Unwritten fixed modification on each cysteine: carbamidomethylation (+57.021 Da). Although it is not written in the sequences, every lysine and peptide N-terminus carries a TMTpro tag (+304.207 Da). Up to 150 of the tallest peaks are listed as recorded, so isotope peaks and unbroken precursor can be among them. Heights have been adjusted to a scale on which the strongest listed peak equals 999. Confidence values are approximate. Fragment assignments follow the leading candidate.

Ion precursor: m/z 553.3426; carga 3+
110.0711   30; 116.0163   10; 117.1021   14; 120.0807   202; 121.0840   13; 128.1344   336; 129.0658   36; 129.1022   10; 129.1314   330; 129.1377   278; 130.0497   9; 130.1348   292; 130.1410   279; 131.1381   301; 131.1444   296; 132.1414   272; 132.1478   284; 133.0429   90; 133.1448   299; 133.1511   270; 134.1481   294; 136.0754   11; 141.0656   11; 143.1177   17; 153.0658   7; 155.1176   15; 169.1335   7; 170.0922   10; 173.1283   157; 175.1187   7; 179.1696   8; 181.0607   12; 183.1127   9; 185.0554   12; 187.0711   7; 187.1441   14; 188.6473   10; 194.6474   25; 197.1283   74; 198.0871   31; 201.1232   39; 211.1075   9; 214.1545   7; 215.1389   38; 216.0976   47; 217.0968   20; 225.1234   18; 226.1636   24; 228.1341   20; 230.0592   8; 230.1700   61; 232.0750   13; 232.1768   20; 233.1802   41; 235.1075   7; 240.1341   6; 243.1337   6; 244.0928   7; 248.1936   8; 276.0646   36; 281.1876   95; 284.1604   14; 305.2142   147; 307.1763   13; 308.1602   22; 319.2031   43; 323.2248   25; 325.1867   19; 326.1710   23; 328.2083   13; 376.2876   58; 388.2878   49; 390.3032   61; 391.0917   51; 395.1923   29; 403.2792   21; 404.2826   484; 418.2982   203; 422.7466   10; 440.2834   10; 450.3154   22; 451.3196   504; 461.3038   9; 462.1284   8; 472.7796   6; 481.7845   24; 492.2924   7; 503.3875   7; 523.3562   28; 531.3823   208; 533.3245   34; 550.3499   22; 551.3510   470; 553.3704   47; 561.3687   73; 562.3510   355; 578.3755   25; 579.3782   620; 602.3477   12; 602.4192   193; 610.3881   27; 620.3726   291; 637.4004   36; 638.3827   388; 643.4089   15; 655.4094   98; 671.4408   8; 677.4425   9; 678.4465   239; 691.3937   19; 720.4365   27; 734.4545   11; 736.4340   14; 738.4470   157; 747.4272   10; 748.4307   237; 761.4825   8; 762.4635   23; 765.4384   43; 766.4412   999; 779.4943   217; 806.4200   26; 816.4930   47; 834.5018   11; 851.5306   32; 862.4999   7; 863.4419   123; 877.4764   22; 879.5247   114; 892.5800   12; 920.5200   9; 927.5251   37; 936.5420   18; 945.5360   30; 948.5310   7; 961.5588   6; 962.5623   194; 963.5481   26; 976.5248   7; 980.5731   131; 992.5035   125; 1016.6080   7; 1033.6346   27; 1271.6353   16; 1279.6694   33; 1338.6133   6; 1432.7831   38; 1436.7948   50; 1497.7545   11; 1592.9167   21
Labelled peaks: y1 = 451.3196; y1^2+ = 226.1636; y2 = 579.3782; y3 = 678.4465; y4 = 779.4943; y5 = 892.5800; b1 = 404.2826; b2 = 551.3510; b3 = 638.3827; b4 = 766.4412; b5 = 879.5247; b6 = 980.5731; y2-H2O = 561.3687; y2-NH3 = 562.3510; y4-H2O = 761.4825; y4-NH3 = 762.4635; b3-H2O = 620.3726; b4-H2O = 748.4307; b5-NH3 = 862.4999; b6-H2O = 962.5623; b6-NH3 = 963.5481; a1 = 376.2876; a2 = 523.3562; a3 = 610.3881; a4 = 738.4470; a5 = 851.5306; internal-TV-CO = 173.1283; internal-TV-H2O = 183.1127; internal-IT-CO = 187.1441; internal-IT-H2O = 197.1283; internal-SQ-H2O = 198.0871; internal-TV = 201.1232; internal-IT = 215.1389; internal-SQ = 216.0976; internal-FS-H2O = 217.0968; internal-VQ = 228.1341; internal-FS = 235.1075; Imm-F = 120.0807; whole tag = 305.2142; reporter = 128.1344; reporter = 129.1314; reporter = 129.1377; reporter = 130.1348; reporter = 130.1410; reporter = 131.1381; reporter = 131.1444; reporter = 132.1414; reporter = 132.1478; reporter = 133.1448; reporter = 133.1511; reporter = 134.1481; Imm-F iso1 = 121.0840
Rank 1: VFSQITVQK [99%]
Modified residues: only the fixed ones; Error: -0.0 ppm

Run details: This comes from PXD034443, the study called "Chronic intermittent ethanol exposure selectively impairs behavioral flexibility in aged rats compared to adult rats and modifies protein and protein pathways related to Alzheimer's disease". The analysed material came from Rattus norvegicus. Digestion of the proteins employed trypsin. Instrument used: Q Exactive HF.